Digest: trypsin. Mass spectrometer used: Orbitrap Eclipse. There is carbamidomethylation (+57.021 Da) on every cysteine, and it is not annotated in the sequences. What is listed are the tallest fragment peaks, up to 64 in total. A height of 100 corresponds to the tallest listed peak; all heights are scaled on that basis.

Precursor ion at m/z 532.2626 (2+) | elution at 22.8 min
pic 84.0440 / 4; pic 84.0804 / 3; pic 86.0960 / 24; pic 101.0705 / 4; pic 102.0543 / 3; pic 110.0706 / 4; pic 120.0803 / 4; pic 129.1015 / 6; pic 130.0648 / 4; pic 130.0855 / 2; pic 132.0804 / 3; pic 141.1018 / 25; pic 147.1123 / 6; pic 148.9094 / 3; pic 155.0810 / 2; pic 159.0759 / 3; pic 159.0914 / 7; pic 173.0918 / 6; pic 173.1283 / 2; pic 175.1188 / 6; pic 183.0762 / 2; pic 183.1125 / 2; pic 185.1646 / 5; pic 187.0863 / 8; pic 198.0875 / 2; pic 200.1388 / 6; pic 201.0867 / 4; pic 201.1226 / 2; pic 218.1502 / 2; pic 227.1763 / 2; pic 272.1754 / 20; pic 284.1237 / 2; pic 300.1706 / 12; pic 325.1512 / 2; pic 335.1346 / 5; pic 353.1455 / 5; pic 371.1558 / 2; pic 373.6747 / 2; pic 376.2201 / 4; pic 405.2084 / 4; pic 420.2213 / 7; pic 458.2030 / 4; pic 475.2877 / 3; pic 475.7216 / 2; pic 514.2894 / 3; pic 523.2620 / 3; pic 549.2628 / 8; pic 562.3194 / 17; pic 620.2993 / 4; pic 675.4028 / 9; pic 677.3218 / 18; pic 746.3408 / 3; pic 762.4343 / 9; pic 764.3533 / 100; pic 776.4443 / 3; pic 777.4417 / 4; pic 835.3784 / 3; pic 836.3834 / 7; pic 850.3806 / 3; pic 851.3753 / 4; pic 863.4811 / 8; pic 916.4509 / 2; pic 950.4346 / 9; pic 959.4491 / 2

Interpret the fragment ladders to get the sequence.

The neutral mass calculated from the precursor m/z 532.2626 and charge 2+ is 1062.511 Da.

y fragments, read from the C-terminus, starting with one water and one proton (19.018):
y1 175.1188: +156.1010 = R
y 420.2213: +245.1025 = a gap consistent with M + N
y 549.2628: +129.0415 = E
y 620.2993: +71.0365 = A
y 677.3218: +57.0225 = G
y 764.3533: +87.0315 = S
y 950.4346: +186.0813 = W
Remaining mass between the last y ion and MH+: 113.08 = L/I

Combined: LWSGAE<gap 245.1025>R. These steps give only the mass of each gap. Read L as L or I.

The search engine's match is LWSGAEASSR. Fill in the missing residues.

ASS accounts for the 245.1025 gap (calc. 245.101).
The whole peptide comes to 1062.509 Da, against 1062.511 measured.

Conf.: 99%
Peak identities: 175.1188 y1, 420.2213 y4, 549.2628 y5, 620.2993 y6, 677.3218 y7, 764.3533 y8, 950.4346 y9, 475.7216 y9++, 300.1706 b2, 746.3408 y8-H2O, 373.6747 y8-H2O++, 272.1754 a2, 523.2620 prec-H2O++, 159.0759 internal-AS, 173.0918 internal-AE-CO, 183.0762 internal-AE-H2O, 201.0867 internal-AE, 84.0440 imm. E-H2O, 86.0960 imm. L/I, 102.0543 imm. E, 159.0914 imm. W